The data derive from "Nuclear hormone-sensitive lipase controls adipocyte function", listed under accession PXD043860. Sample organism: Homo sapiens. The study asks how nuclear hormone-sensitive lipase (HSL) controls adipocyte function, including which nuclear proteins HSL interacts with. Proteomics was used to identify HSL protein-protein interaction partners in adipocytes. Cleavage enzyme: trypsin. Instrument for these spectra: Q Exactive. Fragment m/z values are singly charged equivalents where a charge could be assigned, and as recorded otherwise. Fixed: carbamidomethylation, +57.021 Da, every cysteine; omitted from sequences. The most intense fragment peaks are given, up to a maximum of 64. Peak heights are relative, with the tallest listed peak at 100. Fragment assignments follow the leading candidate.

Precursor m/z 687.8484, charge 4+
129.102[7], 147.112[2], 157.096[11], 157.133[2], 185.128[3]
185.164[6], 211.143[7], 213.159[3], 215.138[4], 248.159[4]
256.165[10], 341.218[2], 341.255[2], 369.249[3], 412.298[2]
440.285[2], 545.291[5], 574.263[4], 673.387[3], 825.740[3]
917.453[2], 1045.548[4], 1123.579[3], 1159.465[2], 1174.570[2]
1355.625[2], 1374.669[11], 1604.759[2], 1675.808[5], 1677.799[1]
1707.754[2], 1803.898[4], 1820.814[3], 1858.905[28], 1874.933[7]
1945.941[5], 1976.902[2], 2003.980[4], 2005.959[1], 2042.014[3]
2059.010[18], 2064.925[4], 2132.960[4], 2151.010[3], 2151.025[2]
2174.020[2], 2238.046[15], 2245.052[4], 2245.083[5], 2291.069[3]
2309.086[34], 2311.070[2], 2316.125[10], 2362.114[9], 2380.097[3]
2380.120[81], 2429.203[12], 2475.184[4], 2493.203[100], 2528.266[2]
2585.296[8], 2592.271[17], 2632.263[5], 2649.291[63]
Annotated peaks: y1 at 147.112, y2 at 248.159, y5 at 545.291, y6 at 673.387, y8 at 917.453, y9 at 1045.548, y14 at 1604.759, y15 at 1675.808, y16 at 1803.898, y17 at 1874.933, y18 at 2003.980, y19 at 2151.025, y20 at 2238.046, y21 at 2309.086, y22 at 2380.120, y23 at 2493.203, y24 at 2592.271, y25 at 2649.291, b2 at 157.096, b3 at 256.165, b4 at 369.249, b5 at 440.285, y21-64 at 2245.083, y21-18 at 2291.069, y22-64 at 2316.125, y22-18 at 2362.114, y23-64 at 2429.203, y23-18 at 2475.184, y24-64 at 2528.266, y25-64 at 2585.296, y25-17 at 2632.263, a2 at 129.102, a4 at 341.255, p^2 at 1374.669, LA-28 internal at 157.133, LA internal at 185.128, VL-28 internal at 185.164, VL internal at 213.159, GVLA internal at 341.218
Candidate sequences:
1. VGVLAASM[Oxidation]EAKASSQQEKEDKPAETK, high, 99%
Modifications: oxidation on M8; Molecular formula: C114H194N32O44S; Theoretical neutral mass: 2747.3647 Da; Precursor mass error: -0.1 ppm; Matched intensity: 80%; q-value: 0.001; Protein match: LIM domain and actin-binding protein 1 (LIMA1, Q9UHB6); Location: 501-526; Residues the ladder does not order: S13-E17, E19-D20, P22-E24